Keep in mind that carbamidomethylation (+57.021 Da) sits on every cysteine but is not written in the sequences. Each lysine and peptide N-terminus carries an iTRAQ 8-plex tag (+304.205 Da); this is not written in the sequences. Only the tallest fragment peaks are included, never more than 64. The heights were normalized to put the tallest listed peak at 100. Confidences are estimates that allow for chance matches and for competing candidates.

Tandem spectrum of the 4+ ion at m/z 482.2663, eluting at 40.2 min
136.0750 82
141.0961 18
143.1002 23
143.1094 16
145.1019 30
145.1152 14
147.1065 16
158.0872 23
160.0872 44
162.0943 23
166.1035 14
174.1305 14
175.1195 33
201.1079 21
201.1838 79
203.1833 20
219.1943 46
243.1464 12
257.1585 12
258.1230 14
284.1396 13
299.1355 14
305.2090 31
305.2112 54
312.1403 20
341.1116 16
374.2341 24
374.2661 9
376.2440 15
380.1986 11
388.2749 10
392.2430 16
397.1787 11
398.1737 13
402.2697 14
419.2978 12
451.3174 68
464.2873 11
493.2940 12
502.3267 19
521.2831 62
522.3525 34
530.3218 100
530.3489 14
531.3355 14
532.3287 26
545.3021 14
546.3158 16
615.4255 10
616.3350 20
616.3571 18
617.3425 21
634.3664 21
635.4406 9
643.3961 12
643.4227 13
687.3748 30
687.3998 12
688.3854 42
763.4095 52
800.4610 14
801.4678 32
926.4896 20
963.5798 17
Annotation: y_1 (451.3174) | y_2 (522.3525) | y_3 (635.4406) | b_1 (392.2430) | b_2 (521.2831) | b_3 (634.3664) | b_4 (763.4095) | b_5 (926.4896) | b_3-H2O (616.3571) | a_2 (493.2940) | immonium Y (136.0750) | whole tag (305.2112)
Top candidate: SEIEYYAMLAK
P(correct): 99%
Molecular formula: C74[13C]14H140N18[15N]2O25S
Calculated monoisotopic mass: 1925.0430 Da
Error: -3.6 ppm
Cleavages seen: 8 of 10
Source protein: Large ribosomal subunit protein eL30 (Rpl30, P62889)
Order taken from the database: Y6-M8

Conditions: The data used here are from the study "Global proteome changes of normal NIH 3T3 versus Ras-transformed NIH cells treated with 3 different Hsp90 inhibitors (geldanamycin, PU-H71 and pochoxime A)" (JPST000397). organism=Mus musculus. Proteins were subjected to digestion with trypsin. Analysis was carried out on TripleTOF 5600.